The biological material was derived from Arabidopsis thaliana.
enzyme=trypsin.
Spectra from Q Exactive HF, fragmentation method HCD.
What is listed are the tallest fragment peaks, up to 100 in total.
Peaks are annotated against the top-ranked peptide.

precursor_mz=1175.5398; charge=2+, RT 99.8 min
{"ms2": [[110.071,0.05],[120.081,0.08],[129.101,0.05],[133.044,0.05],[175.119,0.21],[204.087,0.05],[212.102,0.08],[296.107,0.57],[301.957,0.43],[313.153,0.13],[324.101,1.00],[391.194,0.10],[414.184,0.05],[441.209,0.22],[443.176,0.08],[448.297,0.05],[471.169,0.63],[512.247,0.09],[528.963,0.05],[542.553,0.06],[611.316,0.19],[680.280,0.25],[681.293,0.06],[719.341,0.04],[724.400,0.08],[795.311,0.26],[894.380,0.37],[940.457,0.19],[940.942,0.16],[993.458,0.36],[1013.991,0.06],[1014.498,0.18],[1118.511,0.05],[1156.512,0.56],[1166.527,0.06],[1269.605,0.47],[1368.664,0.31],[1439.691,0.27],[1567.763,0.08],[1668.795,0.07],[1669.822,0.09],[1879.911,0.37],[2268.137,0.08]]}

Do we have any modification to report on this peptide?
The answer is yes: carbamidomethylation on C1.

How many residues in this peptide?
It contains 20 residues.

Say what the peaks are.
mz,ion
120.081,imm(F)
133.044,a1
175.119,y1
212.102,internal PN
296.107,a2
313.153,internal PNT
324.101,b2
391.194,y3
441.209,internal PNTQ
443.176,a3
471.169,b3
512.247,internal PNTQA
611.316,internal PNTQAV
680.280,y6
795.311,y7
894.380,y8
940.457,y17(2+)
993.458,y9
1013.991,y18(2+)
1156.512,y10
1166.527,precursor-H2O(2+)
1269.605,y11
1368.664,y12
1439.691,y13
1567.763,y14
1668.795,y15
1879.911,y17

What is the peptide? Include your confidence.
* C(cam)YFPNTQAVIYVVDSSDTDR, probability 99%

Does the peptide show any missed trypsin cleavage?
There are none.

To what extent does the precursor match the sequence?
By calculation the m/z is 1175.5364, which means an error of +2.9 ppm.